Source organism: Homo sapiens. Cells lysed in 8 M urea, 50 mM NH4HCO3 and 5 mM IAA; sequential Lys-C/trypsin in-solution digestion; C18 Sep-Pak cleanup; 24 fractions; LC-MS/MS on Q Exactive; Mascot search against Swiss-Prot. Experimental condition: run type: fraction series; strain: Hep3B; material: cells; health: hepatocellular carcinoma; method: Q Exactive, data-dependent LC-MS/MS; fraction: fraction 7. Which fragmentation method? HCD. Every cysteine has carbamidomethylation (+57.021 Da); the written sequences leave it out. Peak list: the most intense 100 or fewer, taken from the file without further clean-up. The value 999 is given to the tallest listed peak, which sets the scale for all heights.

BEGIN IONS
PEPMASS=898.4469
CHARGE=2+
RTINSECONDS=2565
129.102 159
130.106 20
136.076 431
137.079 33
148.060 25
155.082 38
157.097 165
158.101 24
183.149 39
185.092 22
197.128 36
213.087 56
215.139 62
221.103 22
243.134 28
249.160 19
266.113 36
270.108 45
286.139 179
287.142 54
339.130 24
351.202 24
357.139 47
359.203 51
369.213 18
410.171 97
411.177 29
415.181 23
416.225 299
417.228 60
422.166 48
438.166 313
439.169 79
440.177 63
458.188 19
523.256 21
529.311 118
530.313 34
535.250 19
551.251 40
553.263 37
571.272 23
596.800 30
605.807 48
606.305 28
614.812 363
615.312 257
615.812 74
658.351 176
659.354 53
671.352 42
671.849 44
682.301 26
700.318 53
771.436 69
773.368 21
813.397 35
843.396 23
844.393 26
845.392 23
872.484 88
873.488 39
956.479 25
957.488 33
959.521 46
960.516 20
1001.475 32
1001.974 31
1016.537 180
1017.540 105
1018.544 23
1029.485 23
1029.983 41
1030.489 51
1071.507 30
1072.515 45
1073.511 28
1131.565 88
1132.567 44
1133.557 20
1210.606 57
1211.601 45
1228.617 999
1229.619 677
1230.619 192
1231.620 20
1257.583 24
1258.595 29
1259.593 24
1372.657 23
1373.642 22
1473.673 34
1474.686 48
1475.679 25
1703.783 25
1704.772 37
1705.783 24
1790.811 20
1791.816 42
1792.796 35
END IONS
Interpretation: QYYLPDGSTIEIGPSR
P(correct): 0.99
Mods: none | Monoisotopic mass: 1794.8788 Da | Precursor error: +0.2 ppm | Neutral mass: 1794.879 Da | Order taken from the database: Q1-Y3, P14-R16
Fragment assignments: imm Y 136.08 | imm Y M+1 137.08 | int. GP 155.08 | int. PS-CO 157.10 | int. PS-CO M+1 158.10 | int. PS 185.09 | int. TI-H2O 197.13 | int. PD 213.09 | int. TI 215.14 | int. IE 243.13 | int. PDG 270.11 | int. PDGS 357.14 | y(3) 359.20 | y(4) 416.23 | y(4) M+1 417.23 | b(3)-NH3 438.17 | b(3)-NH3 M+1 439.17 | int. PDGST 458.19 | y(5) 529.31 | y(5) M+1 530.31 | b(4)-NH3 551.25 | int. PDGSTI 571.27 | y(12)-H2O^2 605.81 | y(12)-H2O^2 M+1 606.31 | y(12)^2 614.81 | y(12)^2 M+1 615.31 | y(12)^2 M+2 615.81 | y(6) 658.35 | y(6) M+1 659.35 | y(13)^2 671.35 | y(13)^2 M+1 671.85 | y(7) 771.44 | y(8) 872.48 | y(8) M+1 873.49 | y(9) 959.52 | y(9) M+1 960.52 | y(10) 1016.54 | y(10) M+1 1017.54 | y(10) M+2 1018.54 | y(11) 1131.57 | y(11) M+1 1132.57 | y(12)-H2O 1210.61 | y(12)-H2O M+1 1211.60 | y(12) 1228.62 | y(12) M+1 1229.62 | y(12) M+2 1230.62 | y(12) M+3 1231.62